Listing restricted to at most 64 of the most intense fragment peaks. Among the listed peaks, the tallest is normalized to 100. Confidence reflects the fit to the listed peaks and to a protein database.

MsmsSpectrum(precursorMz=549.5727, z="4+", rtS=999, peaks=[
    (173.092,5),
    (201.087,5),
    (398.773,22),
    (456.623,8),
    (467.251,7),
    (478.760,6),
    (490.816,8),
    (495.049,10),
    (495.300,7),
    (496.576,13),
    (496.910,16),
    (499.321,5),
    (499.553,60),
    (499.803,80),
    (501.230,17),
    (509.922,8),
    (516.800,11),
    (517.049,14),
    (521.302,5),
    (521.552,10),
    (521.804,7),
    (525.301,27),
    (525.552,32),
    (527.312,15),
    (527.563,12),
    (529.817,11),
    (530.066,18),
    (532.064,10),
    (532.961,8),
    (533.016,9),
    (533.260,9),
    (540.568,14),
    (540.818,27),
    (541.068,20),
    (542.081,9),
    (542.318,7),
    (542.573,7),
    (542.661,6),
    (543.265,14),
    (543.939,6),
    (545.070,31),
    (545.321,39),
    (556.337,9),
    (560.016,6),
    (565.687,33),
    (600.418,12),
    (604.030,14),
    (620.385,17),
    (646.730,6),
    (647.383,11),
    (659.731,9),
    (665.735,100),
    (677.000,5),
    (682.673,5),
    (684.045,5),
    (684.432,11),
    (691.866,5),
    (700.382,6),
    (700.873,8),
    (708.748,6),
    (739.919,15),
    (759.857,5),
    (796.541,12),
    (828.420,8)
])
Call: AEGKDAQKKKMPSPVKRALL, 0.99
Modified residues: none
Molecular formula: C96H171N29O27S
Precursor error: -0.1 ppm
Explained intensity: 54%
Backbone bonds with an ion: 12 of 19
Cleavage: one end was not made by the enzyme
Peak labels: 600.418: y5, 796.541: y7 +PV, 398.773: y7^2, 490.816: y9^2 +PS, 556.337: y10^2 +M, 620.385: y11^2 +K, 684.432: y12^2 +K, 456.623: y12^3, 499.321: y13^3 +K, 565.687: y15^3 +AQ, 604.030: y16^3 +D, 646.730: y17^3 +K, 665.735: y18^3 +G, 499.553: y18^4, 708.748: y19^3 +E, 201.087: b2 +AE, 501.230: b5 +GKD, 828.420: b8 +AQK, 478.760: b9^2 +K, 467.251: b13^3, 173.092: a2, 545.070: parent-18^4, 545.321: parent-17^4, 499.803: y18^4+i

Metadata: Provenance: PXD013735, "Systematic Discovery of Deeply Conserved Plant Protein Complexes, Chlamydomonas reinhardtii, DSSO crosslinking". Species: Chlamydomonas reinhardtii. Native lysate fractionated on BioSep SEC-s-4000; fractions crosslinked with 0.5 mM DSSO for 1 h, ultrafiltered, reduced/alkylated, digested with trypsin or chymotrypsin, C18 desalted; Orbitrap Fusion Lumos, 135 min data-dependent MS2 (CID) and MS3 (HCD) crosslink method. Digestion was done with chymotrypsin. Instrument and fragmentation method: Orbitrap Fusion Lumos, CID.